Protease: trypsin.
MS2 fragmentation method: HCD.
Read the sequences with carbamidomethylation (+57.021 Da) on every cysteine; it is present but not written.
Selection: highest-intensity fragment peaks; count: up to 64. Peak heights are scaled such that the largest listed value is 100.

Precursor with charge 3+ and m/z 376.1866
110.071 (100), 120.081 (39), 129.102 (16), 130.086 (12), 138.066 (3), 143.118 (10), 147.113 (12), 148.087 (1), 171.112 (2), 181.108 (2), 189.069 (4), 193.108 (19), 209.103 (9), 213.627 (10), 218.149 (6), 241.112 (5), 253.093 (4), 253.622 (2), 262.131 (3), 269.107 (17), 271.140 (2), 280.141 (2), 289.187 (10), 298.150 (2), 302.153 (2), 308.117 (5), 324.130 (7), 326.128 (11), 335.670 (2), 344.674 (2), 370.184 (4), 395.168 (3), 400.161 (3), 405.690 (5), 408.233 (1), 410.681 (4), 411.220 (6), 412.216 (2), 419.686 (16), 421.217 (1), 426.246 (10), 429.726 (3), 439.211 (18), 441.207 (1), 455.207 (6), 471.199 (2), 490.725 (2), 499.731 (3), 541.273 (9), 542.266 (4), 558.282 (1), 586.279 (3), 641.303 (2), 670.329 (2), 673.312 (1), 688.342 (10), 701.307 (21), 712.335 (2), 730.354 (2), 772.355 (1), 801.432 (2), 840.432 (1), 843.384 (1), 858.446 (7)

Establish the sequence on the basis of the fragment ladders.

Precursor m/z 376.1866 at 3+ works out to 1125.538 Da neutral mass.

y ladder (C-terminus first), start = water + proton (19.018):
y1 147.113: +128.095 = K
y2 218.149: +71.036 = A
y3 289.187: +71.038 = A
y4 426.246: +137.059 = H
y5 541.273: +115.027 = D
y6 688.342: +147.069 = F
y7 801.432: +113.090 = L/I
y8 858.446: +57.014 = G
From the last y ion to the whole peptide (MH+): 268.10 = a gap (could be H + M, in either order)

The b series is read from the N-terminus and starts from a proton (1.007):
b2 269.107: +268.100 = a gap (could be H + M, in either order)
b3 326.128: +57.021 = G
b4 439.211: +113.083 = L/I
b5 586.279: +147.068 = F
b6 701.307: +115.028 = D

So far the sequence reads {268.100}GLFDHAAK, with masses in place of the unread parts. L stands for leucine or isoleucine, which have the same mass.

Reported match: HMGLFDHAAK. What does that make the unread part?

- HM: calculated 268.099, observed 268.100
Its calculated mass is 1125.539 Da, and the precursor gives 1125.538.

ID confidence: 99%
Fragment ions:
- y1+, 147.113
- y2+, 218.149
- y3+, 289.187
- y4+, 426.246
- y4++, 213.627
- y5+, 541.273
- y5++, 271.140
- y6+, 688.342
- y6++, 344.674
- y7+, 801.432
- y8+, 858.446
- y8++, 429.726
- b2+, 269.107
- b3+, 326.128
- b4+, 439.211
- b5+, 586.279
- b6+, 701.307
- b7++, 419.686
- b8++, 455.207
- b9++, 490.725
- y1-H2O+, 129.102
- y1-NH3+, 130.086
- y4-H2O+, 408.233
- y5-H2O++, 262.131
- y6-H2O+, 670.329
- y6-H2O++, 335.670
- y8-H2O+, 840.432
- y8-NH3++, 421.217
- b3-H2O+, 308.117
- b7-H2O++, 410.681
- a2+, 241.112
- a5+, 558.282
- a6+, 673.312
- precursor-H2O+++, 370.184
- internal GL-CO, 143.118
- internal GL, 171.112
- internal HA-CO, 181.108
- internal MG, 189.069
- internal HA, 209.103
- internal DH, 253.093
- internal HAA, 280.141
- internal MGL, 302.153
- internal DHA, 324.130
- internal DHAA, 395.168
- internal FDH, 400.161
- internal FDHA, 471.199
- imm. H, 110.071
- imm. F, 120.081